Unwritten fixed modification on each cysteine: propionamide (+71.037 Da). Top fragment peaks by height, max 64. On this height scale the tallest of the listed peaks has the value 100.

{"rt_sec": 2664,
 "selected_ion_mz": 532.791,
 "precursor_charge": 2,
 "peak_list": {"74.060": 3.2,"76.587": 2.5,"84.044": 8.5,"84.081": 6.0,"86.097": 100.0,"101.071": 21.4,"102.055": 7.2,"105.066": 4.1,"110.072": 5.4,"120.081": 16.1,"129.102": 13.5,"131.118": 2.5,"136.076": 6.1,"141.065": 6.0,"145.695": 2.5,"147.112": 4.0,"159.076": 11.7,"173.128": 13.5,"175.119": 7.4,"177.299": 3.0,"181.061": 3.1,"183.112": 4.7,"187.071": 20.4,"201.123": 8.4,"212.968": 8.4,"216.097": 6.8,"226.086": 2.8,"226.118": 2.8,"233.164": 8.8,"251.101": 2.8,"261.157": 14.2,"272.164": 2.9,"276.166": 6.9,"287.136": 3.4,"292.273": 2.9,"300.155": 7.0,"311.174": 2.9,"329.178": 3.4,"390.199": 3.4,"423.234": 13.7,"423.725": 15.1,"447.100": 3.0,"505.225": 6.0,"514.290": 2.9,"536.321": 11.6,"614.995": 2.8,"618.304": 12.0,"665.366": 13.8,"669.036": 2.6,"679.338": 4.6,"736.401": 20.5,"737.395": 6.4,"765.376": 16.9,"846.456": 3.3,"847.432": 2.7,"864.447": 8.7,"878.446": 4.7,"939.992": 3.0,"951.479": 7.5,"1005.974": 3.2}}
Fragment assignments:
  175.119 y1+
  276.166 y2+
  423.234 y3+
  536.321 y4+
  665.366 y5+
  736.401 y6+
  864.447 y7+
  951.479 y8+
  201.123 b2+
  329.178 b3+
  846.456 y7-H2O+
  847.432 y7-NH3+
  423.725 y7-H2O++
  183.112 b2-H2O+
  311.174 b3-H2O+
  173.128 a2+
  216.097 internal SQ
  233.164 internal LF-CO
  261.157 internal LF
  287.136 internal SQA
  390.199 internal Q[Deamidated]LF
  74.060 immonium T
  84.044 immonium Q-NH3
  86.097 immonium L/I
  101.071 immonium Q
  120.081 immonium F
Ranked matches:
1. LSQAQ[Deamidated]LFTR | 99%
Molecular formula: C47H77N13O15 | Intensity explained: 63% | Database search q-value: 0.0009 | Protein: Acyl-coenzyme A thioesterase THEM4 (THEM4, A1A4L1) | Residues: 105-113 | Neutral mass: 1063.567 Da

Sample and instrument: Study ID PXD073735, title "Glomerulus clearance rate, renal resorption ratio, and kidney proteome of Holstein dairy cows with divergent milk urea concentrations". Organism: Bos taurus. The sample: strain: German Holstein; material: kidney cortex and medulla; medium: total mixed ration, 15% crude protein. Digestion enzyme: trypsin. The measurements were made on Q Exactive HF.